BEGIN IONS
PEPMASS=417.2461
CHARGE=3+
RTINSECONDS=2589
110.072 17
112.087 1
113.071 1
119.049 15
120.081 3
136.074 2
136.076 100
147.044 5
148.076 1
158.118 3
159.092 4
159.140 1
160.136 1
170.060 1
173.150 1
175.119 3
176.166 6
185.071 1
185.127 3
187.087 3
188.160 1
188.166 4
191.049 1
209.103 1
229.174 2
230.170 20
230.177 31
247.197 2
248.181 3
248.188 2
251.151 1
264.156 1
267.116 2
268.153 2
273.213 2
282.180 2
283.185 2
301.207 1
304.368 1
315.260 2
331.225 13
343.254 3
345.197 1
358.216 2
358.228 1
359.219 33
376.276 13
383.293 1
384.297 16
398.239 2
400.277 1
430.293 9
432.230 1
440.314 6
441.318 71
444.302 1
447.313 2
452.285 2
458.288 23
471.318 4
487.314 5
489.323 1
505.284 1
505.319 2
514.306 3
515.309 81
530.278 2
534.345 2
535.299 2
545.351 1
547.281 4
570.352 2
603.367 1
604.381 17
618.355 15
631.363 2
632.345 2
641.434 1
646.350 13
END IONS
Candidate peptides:
#1 [TMT6plex]-EVGMDLK[TMT6plex] 70%
Observed mass: 1248.716 Da
Identified fragments: 331.23 [a1], 359.22 [b1], 376.28 [y1], 430.29 [a2], 458.29 [b2], 487.31 [a3], 515.31 [b3], 604.38 [y3], 618.36 [a4], 646.35 [b4]

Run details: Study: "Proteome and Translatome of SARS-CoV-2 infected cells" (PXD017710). The sample was taken from Homo sapiens. Conditions of this sample: run type: fraction series; material: cells; fraction: 4. Proteolysis: trypsin. These are HCD spectra acquired on Q Exactive HF.